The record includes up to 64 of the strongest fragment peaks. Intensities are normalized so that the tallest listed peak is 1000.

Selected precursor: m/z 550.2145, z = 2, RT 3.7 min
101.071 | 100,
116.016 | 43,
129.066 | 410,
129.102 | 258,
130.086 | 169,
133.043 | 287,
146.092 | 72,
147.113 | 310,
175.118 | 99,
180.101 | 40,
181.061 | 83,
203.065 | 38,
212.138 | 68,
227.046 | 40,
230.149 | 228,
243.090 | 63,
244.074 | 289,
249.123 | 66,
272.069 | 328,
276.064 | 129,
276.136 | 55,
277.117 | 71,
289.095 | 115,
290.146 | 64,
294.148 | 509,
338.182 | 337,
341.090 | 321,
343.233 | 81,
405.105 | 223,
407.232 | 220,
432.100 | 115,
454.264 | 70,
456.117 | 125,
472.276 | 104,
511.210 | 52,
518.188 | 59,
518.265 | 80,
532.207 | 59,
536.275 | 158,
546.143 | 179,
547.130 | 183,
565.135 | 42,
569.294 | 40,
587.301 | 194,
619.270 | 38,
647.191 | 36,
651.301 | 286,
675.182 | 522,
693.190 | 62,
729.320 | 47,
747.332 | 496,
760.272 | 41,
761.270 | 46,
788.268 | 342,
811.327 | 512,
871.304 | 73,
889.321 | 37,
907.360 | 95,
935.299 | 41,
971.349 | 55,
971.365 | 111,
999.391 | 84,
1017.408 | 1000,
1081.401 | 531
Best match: QC[Carbamidomethyl]C[Carbamidomethyl]DEIM[Oxidation]K
Confidence: very strong
Alternatives: none
Modified residues: carbamidomethylation on C2, carbamidomethylation on C3 and oxidation on M7
Molecular formula: C41H70N12O17S3
Calculated monoisotopic mass: 1098.4144 Da
Cleavages seen: 7 of 7
Precursor neutral mass: 1098.414 Da
Stretches of unproven order: none
Assignments:
| m/z | ion |
|---|---|
| 101.071 | a(1) |
| 129.102 | y(1)-H2O |
| 130.086 | y(1)-NH3 |
| 133.043 | imm C(cam) |
| 147.113 | y(1) |
| 230.149 | y(2)-CH4SO |
| 272.069 | b(2)-NH3 |
| 276.064 | internal C[Carbamidomethyl]D |
| 276.136 | y(2)-H2O |
| 289.095 | b(2) |
| 294.148 | y(2) |
| 343.233 | y(3)-CH4SO |
| 405.105 | internal C[Carbamidomethyl]DE |
| 407.232 | y(3) |
| 432.100 | b(3)-NH3 |
| 472.276 | y(4)-CH4SO |
| 518.188 | internal C[Carbamidomethyl]DEI |
| 518.265 | y(4)-H2O |
| 536.275 | y(4) |
| 546.143 | b(4)-H2O |
| 547.130 | b(4)-NH3 |
| 565.135 | internal C[Carbamidomethyl]C[Carbamidomethyl]DE |
| 587.301 | y(5)-CH4SO |
| 651.301 | y(5) |
| 675.182 | b(5)-H2O |
| 693.190 | b(5) |
| 747.332 | y(6)-CH4SO |
| 788.268 | b(6)-H2O |
| 811.327 | y(6) |
| 889.321 | b(7)-CH4SO |
| 907.360 | y(7)-CH4SO |
| 935.299 | b(7)-H2O |
| 971.365 | y(7) |

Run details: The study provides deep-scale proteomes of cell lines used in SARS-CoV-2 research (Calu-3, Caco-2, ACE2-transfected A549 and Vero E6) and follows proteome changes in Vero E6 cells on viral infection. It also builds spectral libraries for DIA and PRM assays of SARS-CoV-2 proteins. Proteins were cut into peptides with trypsin. The data come from Orbitrap Fusion Lumos.